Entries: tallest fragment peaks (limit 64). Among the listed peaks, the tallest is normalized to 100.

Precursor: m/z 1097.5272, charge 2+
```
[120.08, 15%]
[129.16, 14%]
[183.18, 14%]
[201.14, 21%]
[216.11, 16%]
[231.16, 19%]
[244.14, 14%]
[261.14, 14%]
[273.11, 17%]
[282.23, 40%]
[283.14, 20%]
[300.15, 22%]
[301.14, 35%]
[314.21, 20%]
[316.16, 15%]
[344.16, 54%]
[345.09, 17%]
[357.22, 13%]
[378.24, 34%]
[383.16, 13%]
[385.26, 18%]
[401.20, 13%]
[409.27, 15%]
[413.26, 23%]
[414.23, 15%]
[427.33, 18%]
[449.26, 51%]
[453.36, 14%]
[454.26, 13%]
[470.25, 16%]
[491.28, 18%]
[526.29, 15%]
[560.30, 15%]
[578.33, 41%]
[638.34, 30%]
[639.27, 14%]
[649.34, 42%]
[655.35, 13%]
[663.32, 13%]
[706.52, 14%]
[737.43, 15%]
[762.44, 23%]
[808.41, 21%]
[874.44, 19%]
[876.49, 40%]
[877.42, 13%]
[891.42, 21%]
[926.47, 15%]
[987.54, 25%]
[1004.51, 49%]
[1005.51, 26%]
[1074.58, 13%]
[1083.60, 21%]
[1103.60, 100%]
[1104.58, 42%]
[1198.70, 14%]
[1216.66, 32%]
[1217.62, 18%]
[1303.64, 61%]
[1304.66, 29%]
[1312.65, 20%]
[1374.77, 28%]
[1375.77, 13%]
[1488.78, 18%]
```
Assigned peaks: imm. F at 120.08 | y1-H2O at 129.16 | y2-NH3 at 201.14 | b2 at 231.16 | a3 at 316.16 | b3 at 344.16 | y3 at 378.24 | y4 at 449.26 | b4 at 491.28 | y5-H2O at 560.30 | y5 at 578.33 | y6 at 649.34 | y7 at 762.44 | b8-NH3 at 874.44 | y8 at 876.49 | y8 iso1 at 877.42 | b8 at 891.42 | y9-NH3 at 987.54 | y9 at 1004.51 | y9 iso1 at 1005.51 | b10-NH3 at 1074.58 | y10 at 1103.60 | y10 iso1 at 1104.58 | y11-H2O at 1198.70 | y11 at 1216.66 | y11 iso1 at 1217.62 | y12 at 1303.64 | y12 iso1 at 1304.66 | y13 at 1374.77 | y13 iso1 at 1375.77 | y14 at 1488.78
Proposed peptide: DDLFNTNASIVQNLAEAC(+57.02)AK (confident)
Mods: carbamidomethylation on C18; Precursor error: +1.2 ppm; Intensity explained: 61%; Cleavages seen: 15 of 19; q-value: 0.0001; Protein: Malate dehydrogenase (A0A913X2K8); Protein's organism: Exaiptasia diaphana; Observed mass: 2193.040 Da; Residues the ladder does not order: N5-T6, C18-K20

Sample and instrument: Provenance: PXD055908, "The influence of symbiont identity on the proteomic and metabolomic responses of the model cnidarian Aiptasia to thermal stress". The sample derives from Exaiptasia diaphana. Conditions of this sample: material: host tissue fraction (symbionts removed). Digested with trypsin. Spectra were recorded on Orbitrap Fusion Lumos using HCD fragmentation. The fragment scans are low resolution (about ±0.5 m/z).